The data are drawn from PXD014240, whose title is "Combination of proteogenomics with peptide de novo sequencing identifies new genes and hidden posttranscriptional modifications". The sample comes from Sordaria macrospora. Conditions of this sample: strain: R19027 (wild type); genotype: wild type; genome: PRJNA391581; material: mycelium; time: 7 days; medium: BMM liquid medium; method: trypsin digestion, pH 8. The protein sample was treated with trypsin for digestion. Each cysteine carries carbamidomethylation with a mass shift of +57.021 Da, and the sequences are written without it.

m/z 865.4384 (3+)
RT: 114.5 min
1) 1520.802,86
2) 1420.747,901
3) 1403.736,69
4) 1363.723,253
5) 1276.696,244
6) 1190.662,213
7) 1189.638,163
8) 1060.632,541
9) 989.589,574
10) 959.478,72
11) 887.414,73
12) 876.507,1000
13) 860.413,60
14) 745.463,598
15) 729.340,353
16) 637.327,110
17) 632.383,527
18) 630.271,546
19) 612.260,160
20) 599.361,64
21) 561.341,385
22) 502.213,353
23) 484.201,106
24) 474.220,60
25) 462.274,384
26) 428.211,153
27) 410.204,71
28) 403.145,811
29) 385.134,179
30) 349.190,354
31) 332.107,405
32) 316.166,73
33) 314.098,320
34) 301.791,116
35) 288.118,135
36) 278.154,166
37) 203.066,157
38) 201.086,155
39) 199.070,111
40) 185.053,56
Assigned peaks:
mz,ion
876.507,y8
1420.747,y14
403.145,b4
745.463,y7
989.589,y9
630.271,b7
1060.632,y10
632.383,y6
332.107,b3
561.341,y5
462.274,y4
349.190,y3
502.213,b5
729.340,b8
314.098,b3-18
1363.723,y13
1276.696,y12
385.134,b4-18
278.154,y2
612.260,b7-18
203.066,b2
201.086,internal EA
288.118,internal SEA
484.201,b5-18
316.166,internal AIM
887.414,b10
1403.736,y14-17
474.220,a5
185.053,b2-18
Sequence: DSEAVGAVGTSTVGSSEAIMLAVLAMK
Confidence in the match: 99%
Explained intensity: 89% | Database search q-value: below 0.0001 | Protein's organism: Sordaria macrospora | Order taken from the database: D1-S2, G6-A7, G9-T10, S11-V13, S16-E17, M26-K27